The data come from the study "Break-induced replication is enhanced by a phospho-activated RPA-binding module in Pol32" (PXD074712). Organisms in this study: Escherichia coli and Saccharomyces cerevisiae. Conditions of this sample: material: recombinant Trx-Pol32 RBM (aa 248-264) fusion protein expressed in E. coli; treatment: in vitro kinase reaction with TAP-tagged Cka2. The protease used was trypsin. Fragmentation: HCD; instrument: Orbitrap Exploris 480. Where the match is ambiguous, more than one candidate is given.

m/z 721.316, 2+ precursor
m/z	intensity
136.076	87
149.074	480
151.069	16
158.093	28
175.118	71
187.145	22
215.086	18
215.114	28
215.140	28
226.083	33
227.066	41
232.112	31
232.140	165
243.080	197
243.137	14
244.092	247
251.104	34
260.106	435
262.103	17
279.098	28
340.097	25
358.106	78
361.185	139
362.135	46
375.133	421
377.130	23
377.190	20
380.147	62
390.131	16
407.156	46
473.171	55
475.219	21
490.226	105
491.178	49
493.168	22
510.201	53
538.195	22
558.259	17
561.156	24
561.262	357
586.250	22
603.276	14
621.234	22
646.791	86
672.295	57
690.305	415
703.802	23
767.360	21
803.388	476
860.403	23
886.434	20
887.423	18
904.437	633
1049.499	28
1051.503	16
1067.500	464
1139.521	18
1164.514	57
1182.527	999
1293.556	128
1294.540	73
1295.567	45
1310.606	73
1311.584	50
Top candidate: MQDYTLEAEEGR, probability 99%
PTMs: none; Molecular formula: C59H92N16O24S; Calculated mass: 1440.6191 Da; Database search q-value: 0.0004; Residues the ladder does not order: M1-Q2
Interpreted peaks:
136.076	87	Imm-Y
149.074	480	none
151.069	16	none
158.093	28	y1-NH3
175.118	71	y1
187.145	22	int. TL-CO
215.086	18	none
215.114	28	y2-NH3
215.140	28	int. TL
226.083	33	none
227.066	41	none
232.112	31	a2
232.140	165	y2
243.080	197	b2-NH3
243.137	14	none
244.092	247	int. QD
251.104	34	int. DY-CO
260.106	435	b2
262.103	17	none
279.098	28	int. DY
340.097	25	none
358.106	78	b3-NH3
361.185	139	y3
362.135	46	int. DYT-H2O
375.133	421	b3
377.130	23	none
377.190	20	none
380.147	62	int. DYT
390.131	16	none
407.156	46	int. QDY
473.171	55	none
475.219	21	none
490.226	105	y4
491.178	49	none
493.168	22	none
510.201	53	a4
538.195	22	b4
558.259	17	none
561.156	24	none
561.262	357	y5
586.250	22	none
603.276	14	none
621.234	22	b5-H2O
646.791	86	y11-H2O²⁺
672.295	57	y6-H2O
690.305	415	y6
703.802	23	none
767.360	21	none
803.388	476	y7
860.403	23	none
886.434	20	y8-H2O
887.423	18	none
904.437	633	y8
1049.499	28	none
1051.503	16	none
1067.500	464	y9
1139.521	18	none
1164.514	57	y10-H2O
1182.527	999	y10
1293.556	128	y11-NH3
1294.540	73	none
1295.567	45	none
1310.606	73	none
1311.584	50	none